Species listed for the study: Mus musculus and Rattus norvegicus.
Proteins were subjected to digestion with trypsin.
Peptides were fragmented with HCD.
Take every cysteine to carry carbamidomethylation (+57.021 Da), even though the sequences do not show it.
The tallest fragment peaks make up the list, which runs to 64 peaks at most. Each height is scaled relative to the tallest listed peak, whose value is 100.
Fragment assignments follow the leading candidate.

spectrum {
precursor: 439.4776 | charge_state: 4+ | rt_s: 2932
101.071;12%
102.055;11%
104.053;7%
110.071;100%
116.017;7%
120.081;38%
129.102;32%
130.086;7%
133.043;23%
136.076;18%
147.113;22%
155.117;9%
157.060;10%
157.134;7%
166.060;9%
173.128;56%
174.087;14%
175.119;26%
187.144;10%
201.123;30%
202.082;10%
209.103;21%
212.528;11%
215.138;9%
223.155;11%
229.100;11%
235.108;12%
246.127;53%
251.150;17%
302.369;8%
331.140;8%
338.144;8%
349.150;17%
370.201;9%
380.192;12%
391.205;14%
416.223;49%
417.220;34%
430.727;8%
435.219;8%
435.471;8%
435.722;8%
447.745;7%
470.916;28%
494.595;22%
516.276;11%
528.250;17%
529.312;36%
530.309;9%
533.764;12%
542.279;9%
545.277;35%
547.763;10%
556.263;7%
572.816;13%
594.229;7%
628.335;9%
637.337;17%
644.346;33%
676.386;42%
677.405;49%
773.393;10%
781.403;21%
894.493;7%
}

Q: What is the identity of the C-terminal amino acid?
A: Arginine (R).

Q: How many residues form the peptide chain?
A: Residue count: 14.

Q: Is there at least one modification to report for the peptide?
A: No, nothing to report.

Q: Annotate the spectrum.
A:
y1 175.119
y3 417.220
y4 545.277
y5 644.346
y6 781.403
y6++ 391.205
y7 894.493
y7++ 447.745
y8++ 516.276
y9++ 572.816
y10++ 637.337
y11+++ 470.916
y12+++ 494.595
y4-NH3 528.250
y10-H2O++ 628.335
a1 133.043
a2 246.127
prec-NH3++++ 435.219
int(AH) 209.103
int(LH-CO) 223.155
int(LH) 251.150
int(AHE) 338.144
int(HEL) 380.192
imm. Q 101.071
imm. E 102.055
imm. H 110.071
prec-NH3++++ isotope 435.471
prec-NH3++++ 2nd isotope 435.722

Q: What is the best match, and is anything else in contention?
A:
  CLAHELHLHVQQNR, 99%

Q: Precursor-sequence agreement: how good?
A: The calculated m/z comes out at 439.4771, for an error of +1.0 ppm.

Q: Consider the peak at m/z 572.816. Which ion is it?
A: m/z: 572.816 | Ion: y9++ | Description: the last 9 residues (LHLHVQQNR), charge 2+